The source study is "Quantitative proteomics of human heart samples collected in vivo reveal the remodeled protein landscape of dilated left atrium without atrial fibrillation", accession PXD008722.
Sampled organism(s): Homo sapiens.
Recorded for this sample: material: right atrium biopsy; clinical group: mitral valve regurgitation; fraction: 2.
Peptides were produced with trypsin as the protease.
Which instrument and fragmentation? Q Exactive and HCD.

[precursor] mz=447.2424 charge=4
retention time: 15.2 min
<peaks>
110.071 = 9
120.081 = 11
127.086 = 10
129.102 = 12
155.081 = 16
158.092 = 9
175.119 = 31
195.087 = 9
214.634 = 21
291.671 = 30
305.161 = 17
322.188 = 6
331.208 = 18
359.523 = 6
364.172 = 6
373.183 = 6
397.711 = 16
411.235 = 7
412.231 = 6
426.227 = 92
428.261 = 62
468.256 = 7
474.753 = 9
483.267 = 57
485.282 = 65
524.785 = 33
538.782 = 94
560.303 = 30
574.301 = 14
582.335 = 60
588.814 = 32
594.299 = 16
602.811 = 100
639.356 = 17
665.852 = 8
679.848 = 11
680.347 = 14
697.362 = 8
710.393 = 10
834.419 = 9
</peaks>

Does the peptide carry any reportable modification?
No, there is none to report.

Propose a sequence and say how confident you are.
- SERPRAPGPQAGPGPGVR, high

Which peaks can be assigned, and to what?
175.119 is y1 | 331.208 is y3 | 428.261 is y4 | 214.634 is y4++ | 485.282 is y5 | 582.335 is y6 | 291.671 is y6++ | 639.356 is y7 | 710.393 is y8 | 468.256 is y10++ | 373.183 is b3 | 426.227 is b8++ | 474.753 is b9++ | 538.782 is b10++ | 359.523 is b10+++ | 574.301 is b11++ | 602.811 is b12++ | 679.848 is b14++ | 158.092 is y1-NH3 | 411.235 is y4-NH3 | 305.161 is b5-NH3++ | 680.347 is b6-NH3 | 834.419 is b8-NH3 | 594.299 is b12-NH3++ | 127.086 is int(PG-CO) | 155.081 is int(PG)

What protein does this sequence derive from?
Wolframin (WFS1, O76024), residues 38 to 55.